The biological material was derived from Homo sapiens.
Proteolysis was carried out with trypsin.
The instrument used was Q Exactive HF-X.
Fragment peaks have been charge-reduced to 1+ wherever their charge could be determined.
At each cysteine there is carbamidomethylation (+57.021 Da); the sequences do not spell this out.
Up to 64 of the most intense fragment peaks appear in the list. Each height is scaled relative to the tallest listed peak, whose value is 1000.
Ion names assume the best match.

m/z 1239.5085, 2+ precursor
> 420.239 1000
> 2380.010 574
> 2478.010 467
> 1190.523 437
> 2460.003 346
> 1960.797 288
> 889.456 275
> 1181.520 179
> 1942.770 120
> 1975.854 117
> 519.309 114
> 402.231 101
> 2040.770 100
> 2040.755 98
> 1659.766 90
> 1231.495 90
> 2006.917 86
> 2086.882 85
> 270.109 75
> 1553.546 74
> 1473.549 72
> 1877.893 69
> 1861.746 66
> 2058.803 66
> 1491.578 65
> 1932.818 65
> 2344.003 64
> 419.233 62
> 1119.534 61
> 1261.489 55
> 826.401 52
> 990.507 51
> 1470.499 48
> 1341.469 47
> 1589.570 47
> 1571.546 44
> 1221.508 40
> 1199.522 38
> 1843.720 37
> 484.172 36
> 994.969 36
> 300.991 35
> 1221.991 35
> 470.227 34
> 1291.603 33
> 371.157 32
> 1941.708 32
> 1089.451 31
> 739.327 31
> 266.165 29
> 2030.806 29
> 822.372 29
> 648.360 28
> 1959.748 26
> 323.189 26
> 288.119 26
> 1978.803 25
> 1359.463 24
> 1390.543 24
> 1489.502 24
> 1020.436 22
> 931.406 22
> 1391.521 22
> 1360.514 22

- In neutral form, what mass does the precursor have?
  (m/z − 1.00728) × 2 = 2477.002 Da.

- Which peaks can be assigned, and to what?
  * 266.165 = y2
* 323.189 = y3
* 420.239 = y4
* 519.309 = y5
* 648.360 = y6
* 889.456 = y9
* 990.507 = y10
* 1119.534 = y11
* 1291.603 = y13
* 1975.854 = y18
* 1020.436 = b8
* 1359.463 = b11
* 1589.570 = b13
* 2058.803 = b18
* 402.231 = y4-H2O
* 826.401 = y16-H3PO4++
* 931.406 = y17-NH3++
* 1877.893 = y18-H3PO4
* 2006.917 = y19-H3PO4
* 2086.882 = y19-H2O
* 1089.451 = b9-H3PO4
* 1261.489 = b11-H3PO4
* 1341.469 = b11-H2O
* 1390.543 = b12-H3PO4
* 1470.499 = b12-H2O
* 1491.578 = b13-H3PO4
* 1571.546 = b13-H2O
* 1861.746 = b17-H3PO4
* 1941.708 = b17-H2O
* 1960.797 = b18-H3PO4
* 2040.770 = b18-H2O
* 1190.523 = precursor-H3PO4++
* 2478.010 = precursor
* 270.109 = int PGD
* 371.157 = int PGSE
* 470.227 = int PGSEV

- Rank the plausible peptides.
  1. EEDEPEER[Label:13C(6)]S[Phospho]GDETPGSEVPGDK[Label:2H(4)], probability 0.99

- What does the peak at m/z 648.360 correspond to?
  m/z 648.360 corresponds to y6, i.e. the last 6 residues (EVPGDK), charge 1+.

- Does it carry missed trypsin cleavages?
  No missed cleavages.

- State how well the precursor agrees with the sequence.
  The calculated value is m/z 1239.5073, and the resulting error is +1.0 ppm.

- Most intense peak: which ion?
  The identity of the m/z 420.239 peak is y4: the last 4 residues (PGDK), charge 1+.